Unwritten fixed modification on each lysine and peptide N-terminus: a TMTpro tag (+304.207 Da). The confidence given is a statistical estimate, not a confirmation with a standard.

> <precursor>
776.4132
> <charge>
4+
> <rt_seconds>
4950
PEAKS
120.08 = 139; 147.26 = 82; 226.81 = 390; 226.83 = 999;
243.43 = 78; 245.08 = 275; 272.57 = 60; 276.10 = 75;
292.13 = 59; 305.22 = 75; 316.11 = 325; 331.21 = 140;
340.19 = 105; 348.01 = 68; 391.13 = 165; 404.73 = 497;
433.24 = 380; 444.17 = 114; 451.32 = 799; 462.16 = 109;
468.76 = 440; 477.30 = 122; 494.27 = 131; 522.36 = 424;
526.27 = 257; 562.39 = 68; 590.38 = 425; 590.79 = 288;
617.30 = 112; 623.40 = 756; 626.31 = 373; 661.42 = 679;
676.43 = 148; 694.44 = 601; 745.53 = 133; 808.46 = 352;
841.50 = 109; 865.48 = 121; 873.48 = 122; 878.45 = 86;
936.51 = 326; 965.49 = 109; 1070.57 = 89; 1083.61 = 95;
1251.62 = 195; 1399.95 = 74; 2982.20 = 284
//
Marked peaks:
* 120.08 = imm F
* 245.08 = int. DE
* 276.10 = int. AM(ox)G
* 305.22 = cleaved tag
* 316.11 = int. ADE
* 391.13 = int. M(ox)GAD
* 451.32 = y1
* 477.30 = b2
* 522.36 = y2
* 562.39 = a3
* 590.38 = b3
* 623.40 = y3
* 661.42 = b4
* 676.43 = y4-18
* 694.44 = y4
* 808.46 = b5
* 841.50 = y5
* 865.48 = b6
* 936.51 = b7
* 1070.57 = y7
* 1251.62 = b10
Match: TALAM(ox)GADEAIVVNGEGLDNFATAK - very strong, 99%
PTMs: oxidation on M5
Chemical formula: C122[13C]14H222N30[15N]4O45S
Monoisotopic mass: 3101.6200 Da
Precursor mass error: +1.2 ppm
Share of listed intensity explained: 53%
Backbone bonds with an ion: 13 of 24
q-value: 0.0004
From protein: Electron transfer flavoprotein subunit beta (etfB, Q6MRQ2)
Location: 75-99
Precursor neutral mass: 3101.624 Da
Residues whose order the peaks leave open: T1-A2, D8-A10, I11-L18, D19-N20

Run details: The sample material stems from Bdellovibrio bacteriovorus HD100. The digesting enzyme was trypsin. Spectra from Orbitrap Fusion Lumos.